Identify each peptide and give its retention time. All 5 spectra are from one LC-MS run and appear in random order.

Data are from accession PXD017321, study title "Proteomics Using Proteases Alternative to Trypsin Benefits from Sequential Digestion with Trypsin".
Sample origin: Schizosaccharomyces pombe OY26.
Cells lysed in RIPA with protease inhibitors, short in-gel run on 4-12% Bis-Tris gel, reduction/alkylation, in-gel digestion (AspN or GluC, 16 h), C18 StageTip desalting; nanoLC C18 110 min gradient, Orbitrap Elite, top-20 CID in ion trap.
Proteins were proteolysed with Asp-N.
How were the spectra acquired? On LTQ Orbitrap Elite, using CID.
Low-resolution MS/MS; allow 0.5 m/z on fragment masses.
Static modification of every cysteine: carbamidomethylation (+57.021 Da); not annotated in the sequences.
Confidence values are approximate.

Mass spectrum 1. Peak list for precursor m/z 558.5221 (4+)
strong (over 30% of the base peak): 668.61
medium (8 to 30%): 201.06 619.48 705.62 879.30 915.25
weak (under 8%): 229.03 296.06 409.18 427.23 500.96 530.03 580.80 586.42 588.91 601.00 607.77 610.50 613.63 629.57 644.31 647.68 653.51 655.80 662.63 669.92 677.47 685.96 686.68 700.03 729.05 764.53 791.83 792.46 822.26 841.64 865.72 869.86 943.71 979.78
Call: DIFVNDAFGTAHRAHSSMVGV, probability 99%
Peak identities: 201.06 = a2, 229.03 = b2, 619.48 = y18³⁺, 653.51 = b18³⁺, 668.61 = y19³⁺, 705.62 = b20³⁺, 729.05 = y14²⁺, 879.30 = y17²⁺, 943.71 = y9
tR = 81.2 min

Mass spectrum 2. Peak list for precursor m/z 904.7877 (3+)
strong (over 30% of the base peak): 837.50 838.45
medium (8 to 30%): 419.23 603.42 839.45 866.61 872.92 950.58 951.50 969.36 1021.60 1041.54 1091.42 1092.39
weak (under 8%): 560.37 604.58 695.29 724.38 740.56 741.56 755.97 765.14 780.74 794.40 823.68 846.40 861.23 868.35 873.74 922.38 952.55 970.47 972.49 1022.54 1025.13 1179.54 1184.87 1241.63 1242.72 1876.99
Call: DSGDGVTHTVPIYEGYALPHAIMRL, probability 99%
Peak identities: 419.23 = y3, 603.42 = y5, 604.58 = y5 iso1, 740.56 = y6, 741.56 = y6 iso1, 755.97 = b15-H2O²⁺, 765.14 = b15²⁺, 837.50 = y7, 838.45 = y7 iso1, 846.40 = b16²⁺, 866.61 = y24³⁺, 872.92 = b17-H2O²⁺ or y15²⁺, 950.58 = y8, 969.36 = b10, 970.47 = b10 iso1, 972.49 = y17²⁺, 1021.60 = y9, 1022.54 = y9 iso1, 1041.54 = y18²⁺, 1091.42 = b21²⁺ or y19²⁺, 1179.54 = b12, 1241.63 = y11, 1242.72 = y11 iso1
tR = 98.5 min

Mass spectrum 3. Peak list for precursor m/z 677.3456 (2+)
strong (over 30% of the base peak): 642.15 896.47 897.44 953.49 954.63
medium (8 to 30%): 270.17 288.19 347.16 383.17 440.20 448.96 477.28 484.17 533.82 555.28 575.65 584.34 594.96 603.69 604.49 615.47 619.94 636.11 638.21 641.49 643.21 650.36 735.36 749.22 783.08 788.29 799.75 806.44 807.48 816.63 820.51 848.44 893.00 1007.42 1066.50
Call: DATLGPMLAHKAE, probability 99%
Peak identities: 270.17 = b3-H2O, 288.19 = b3, 347.16 = y3, 383.17 = b4-H2O, 440.20 = b5-H2O, 448.96 = y8²⁺, 477.28 = y9²⁺, 484.17 = y4, 533.82 = y10²⁺, 555.28 = y5 or b6, 584.34 = y11²⁺, 619.94 = y12²⁺, 650.36 = y6-H2O, 896.47 = y8, 897.44 = y8 iso1, 953.49 = y9, 954.63 = y9 iso1, 1007.42 = b10, 1066.50 = y10
tR = 62.7 min

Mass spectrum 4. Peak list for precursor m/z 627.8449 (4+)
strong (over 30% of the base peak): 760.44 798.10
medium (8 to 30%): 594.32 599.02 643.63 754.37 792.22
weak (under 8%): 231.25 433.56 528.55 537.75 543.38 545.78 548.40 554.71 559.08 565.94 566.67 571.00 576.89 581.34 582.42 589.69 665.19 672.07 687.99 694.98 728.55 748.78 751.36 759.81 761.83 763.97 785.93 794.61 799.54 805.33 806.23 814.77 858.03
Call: DLPRRIDEAFEIATSGRPGPVLV, probability 99%
Peak identities: 231.25 = y2, 581.34 = y6, 582.42 = y6 iso1, 643.63 = b17³⁺, 672.07 = b11²⁺, 760.44 = b21³⁺, 763.97 = b13²⁺, 798.10 = b22³⁺, 858.03 = b15²⁺
tR = 102.8 min

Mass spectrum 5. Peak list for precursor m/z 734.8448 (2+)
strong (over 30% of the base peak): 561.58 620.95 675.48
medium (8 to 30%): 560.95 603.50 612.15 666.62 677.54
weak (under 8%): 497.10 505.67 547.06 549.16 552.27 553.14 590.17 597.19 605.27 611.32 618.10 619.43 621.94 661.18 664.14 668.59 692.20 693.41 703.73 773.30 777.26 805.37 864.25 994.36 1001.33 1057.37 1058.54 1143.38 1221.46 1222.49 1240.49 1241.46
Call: DLPSGGHLSHGYQT, probability 99%
Peak identities: 605.27 = y5, 612.15 = y12-H2O²⁺ or y12-NH3²⁺, 620.95 = y12²⁺, 664.14 = b7, 675.48 = b13²⁺, 677.54 = y13²⁺, 692.20 = y6, 777.26 = b8, 805.37 = y7, 864.25 = b9, 1001.33 = b10, 1058.54 = b11, 1143.38 = y11, 1221.46 = b12, 1240.49 = y12, 1241.46 = y12 iso1
tR = 52.9 min